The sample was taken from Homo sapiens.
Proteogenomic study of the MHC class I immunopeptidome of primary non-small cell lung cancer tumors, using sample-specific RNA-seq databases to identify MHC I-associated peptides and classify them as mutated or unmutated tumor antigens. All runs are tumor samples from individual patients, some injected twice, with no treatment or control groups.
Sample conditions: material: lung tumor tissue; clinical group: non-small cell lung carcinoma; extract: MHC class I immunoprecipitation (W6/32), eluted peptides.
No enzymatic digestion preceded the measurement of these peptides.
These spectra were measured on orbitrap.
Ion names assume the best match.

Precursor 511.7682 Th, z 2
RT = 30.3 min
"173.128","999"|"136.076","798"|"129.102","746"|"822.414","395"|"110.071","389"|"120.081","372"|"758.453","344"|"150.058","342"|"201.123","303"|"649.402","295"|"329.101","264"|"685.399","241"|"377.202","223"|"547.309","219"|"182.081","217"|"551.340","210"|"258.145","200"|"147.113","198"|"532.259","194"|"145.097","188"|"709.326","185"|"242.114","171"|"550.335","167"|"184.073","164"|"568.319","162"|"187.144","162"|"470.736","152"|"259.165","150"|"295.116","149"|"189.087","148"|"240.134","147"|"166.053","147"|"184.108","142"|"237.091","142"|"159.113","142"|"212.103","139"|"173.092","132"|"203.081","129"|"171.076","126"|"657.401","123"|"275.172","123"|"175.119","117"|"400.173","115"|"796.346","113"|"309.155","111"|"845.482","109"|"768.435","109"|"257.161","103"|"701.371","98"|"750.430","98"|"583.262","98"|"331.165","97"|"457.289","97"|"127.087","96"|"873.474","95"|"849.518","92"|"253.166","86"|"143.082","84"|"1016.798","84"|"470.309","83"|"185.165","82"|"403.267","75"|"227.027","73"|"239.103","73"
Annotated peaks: 150.058 -> y1, 237.091 -> y2, 709.326 -> y6, 822.414 -> y7, 201.123 -> b2, 470.309 -> b4, 685.399 -> b6, 873.474 -> b8, 768.435 -> b7-H2O, 173.128 -> a2, 657.401 -> a6, 845.482 -> a8
Best candidate: SIIRSQTSM (99%)
Modified residues: none; Chemical formula: C41H75N13O15S; Calculated mass: 1021.5226 Da; Mass error: -0.8 ppm; Bond coverage: 6 of 8
Looks chimeric with: ATSLVFKQK (2+, m/z 511.31): 147.113 -> y1, 173.092 -> b2, 275.172 -> y2, 403.267 -> y3, 550.335 -> y4, 649.402 -> y5, 849.518 -> y7